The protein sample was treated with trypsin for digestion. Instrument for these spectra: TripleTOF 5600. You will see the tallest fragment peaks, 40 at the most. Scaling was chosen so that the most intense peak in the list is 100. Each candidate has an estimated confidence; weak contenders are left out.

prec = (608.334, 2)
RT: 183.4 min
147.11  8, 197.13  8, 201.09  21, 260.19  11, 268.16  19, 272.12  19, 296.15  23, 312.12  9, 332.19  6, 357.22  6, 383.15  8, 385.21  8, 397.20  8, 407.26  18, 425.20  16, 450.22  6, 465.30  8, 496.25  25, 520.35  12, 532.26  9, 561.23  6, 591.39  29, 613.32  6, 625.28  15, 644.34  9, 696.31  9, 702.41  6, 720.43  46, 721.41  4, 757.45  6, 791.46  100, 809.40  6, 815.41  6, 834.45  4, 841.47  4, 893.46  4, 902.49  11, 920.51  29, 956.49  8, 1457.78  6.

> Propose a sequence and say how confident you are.
  [Gln->pyro-Glu]-QLAEAEALFLK, near certain

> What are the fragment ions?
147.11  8 [y1], 197.13  8 [a2], 201.09  21 [internal-AE], 260.19  11 [y2], 268.16  19 [?], 272.12  19 [?], 296.15  23 [?], 312.12  9 [?], 332.19  6 [?], 357.22  6 [?], 383.15  8 [?], 385.21  8 [internal-LAEA], 397.20  8 [?], 407.26  18 [y3], 425.20  16 [b4], 450.22  6 [?], 465.30  8 [?], 496.25  25 [b5], 520.35  12 [y4], 532.26  9 [?], 561.23  6 [?], 591.39  29 [y5], 613.32  6 [?], 625.28  15 [b6], 644.34  9 [?], 696.31  9 [b7], 702.41  6 [y6-H2O], 720.43  46 [y6], 721.41  4 [?], 757.45  6 [?], 791.46  100 [y7], 809.40  6 [b8], 815.41  6 [?], 834.45  4 [?], 841.47  4 [?], 893.46  4 [?], 902.49  11 [y8-H2O], 920.51  29 [y8], 956.49  8 [?], 1457.78  6 [?].

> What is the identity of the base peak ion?
You are looking at y7 at m/z 791.46, which corresponds to the last 7 residues (AEALFLK), charge 1+.

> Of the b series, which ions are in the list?
b4, b5, b6, b7 and b8.

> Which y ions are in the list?
y1, y2, y3, y4, y5, y6, y7 and y8.